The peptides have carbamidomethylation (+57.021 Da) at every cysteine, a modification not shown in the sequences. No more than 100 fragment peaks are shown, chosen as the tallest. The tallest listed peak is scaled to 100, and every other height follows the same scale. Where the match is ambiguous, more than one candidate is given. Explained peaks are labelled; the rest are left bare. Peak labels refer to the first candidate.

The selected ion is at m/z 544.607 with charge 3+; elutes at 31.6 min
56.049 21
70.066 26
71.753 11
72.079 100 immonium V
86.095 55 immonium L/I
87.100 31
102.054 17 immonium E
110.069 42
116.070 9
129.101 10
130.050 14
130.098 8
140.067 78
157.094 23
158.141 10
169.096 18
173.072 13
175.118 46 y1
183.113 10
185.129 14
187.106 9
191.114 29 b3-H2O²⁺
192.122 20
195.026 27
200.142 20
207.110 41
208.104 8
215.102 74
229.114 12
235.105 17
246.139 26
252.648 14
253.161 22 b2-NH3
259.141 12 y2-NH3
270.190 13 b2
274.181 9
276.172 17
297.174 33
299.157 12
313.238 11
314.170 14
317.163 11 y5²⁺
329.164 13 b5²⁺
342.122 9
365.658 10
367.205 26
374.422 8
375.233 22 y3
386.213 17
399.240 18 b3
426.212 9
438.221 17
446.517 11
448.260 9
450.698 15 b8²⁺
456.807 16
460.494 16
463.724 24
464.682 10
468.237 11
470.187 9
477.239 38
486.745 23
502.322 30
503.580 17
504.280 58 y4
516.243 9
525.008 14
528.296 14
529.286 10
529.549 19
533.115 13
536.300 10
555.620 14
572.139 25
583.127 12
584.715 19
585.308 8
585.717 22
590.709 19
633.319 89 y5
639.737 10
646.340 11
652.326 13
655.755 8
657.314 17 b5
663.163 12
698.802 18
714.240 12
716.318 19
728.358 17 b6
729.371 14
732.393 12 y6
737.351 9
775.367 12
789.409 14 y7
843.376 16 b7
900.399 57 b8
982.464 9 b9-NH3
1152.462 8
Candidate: IREEEADGVEEVTR
Chance of being right: 0.90
PTMs: none
Elemental formula: C66H110N20O28
Calculated mass: 1630.7798 Da
Explained intensity: 33%
Cleavages seen: 10 of 13
Source protein: Ferritin-like domain-containing protein (HFX_0830, I3R2U2)
Species: Haloferax mediterranei
Neutral mass: 1630.799 Da

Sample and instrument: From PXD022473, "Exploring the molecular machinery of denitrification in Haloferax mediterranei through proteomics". This one is from Haloferax mediterranei ATCC 33500. Conditions of this sample: strain: R-4 (ATCC 33500); material: membrane fraction (detergent micelles); genotype: wild type; treatment: anaerobic with 50 mM nitrate (denitrifying); time: 6 days anaerobic incubation; medium: 20% salt water with 0.5% yeast extract; extract: Triton X-100 solubilised membrane proteins; method: reversed-phase peptide LC, positive ESI QTOF, Auto MS/MS. The proteins were cleaved with trypsin. The spectra were recorded with CID fragmentation.